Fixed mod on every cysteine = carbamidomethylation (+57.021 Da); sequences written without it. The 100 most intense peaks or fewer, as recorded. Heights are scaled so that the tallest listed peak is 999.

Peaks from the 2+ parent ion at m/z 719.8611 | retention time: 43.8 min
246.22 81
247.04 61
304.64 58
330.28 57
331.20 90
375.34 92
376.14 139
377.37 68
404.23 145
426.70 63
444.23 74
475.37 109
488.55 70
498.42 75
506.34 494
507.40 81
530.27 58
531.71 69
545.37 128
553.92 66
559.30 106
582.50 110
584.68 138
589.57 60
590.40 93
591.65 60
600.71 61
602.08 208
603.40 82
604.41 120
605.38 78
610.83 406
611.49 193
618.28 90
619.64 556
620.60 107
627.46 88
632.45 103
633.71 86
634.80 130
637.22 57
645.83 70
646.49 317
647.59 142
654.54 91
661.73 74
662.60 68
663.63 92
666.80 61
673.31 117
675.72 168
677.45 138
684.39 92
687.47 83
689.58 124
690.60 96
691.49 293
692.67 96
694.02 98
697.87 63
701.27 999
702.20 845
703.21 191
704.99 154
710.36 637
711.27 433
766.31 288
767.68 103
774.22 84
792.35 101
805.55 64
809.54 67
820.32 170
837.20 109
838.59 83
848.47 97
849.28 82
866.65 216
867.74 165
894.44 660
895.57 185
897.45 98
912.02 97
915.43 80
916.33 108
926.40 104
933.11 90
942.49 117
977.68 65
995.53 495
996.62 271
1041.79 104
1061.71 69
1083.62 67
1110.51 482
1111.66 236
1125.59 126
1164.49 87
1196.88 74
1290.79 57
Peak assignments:
444.23,b4
498.42,y9++
506.34,y4
507.40,y4 isotope
545.37,b5
619.64,y11++ or y5
673.31,b7
710.36,prec-H2O++
766.31,y6
820.32,b8
894.44,y8
895.57,y8 isotope
915.43,b9-H2O
916.33,b9-NH3
995.53,y9
996.62,y9 isotope
1110.51,y10
1111.66,y10 isotope
Likeliest peptide: ISQDTGAFIEETK
Certainty: very high
Competing matches: none
Mods: none; Formula: C62H99N15O24; Monoisotopic mass: 1437.6987 Da; Error: +6.2 ppm; Intensity explained: 32%; Cleavages seen: 6 of 12; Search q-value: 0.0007; Protein: Conserved oligomeric Golgi complex subunit 3 (COG3, P40094); Position in protein: 121-133; Protein's organism: Saccharomyces cerevisiae; Residues whose order the peaks leave open: I1-Q3, G6-A7, E10-K13

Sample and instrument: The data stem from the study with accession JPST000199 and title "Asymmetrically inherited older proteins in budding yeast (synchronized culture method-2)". The sample comes from Saccharomyces cerevisiae. The sample: run type: fraction series; material: mother cells; time: one synchronized cell cycle from virgin G1 cells; fraction: 2. Enzyme: trypsin. MS instrument: LTQ Orbitrap. Fragment m/z values are accurate only to about 0.5.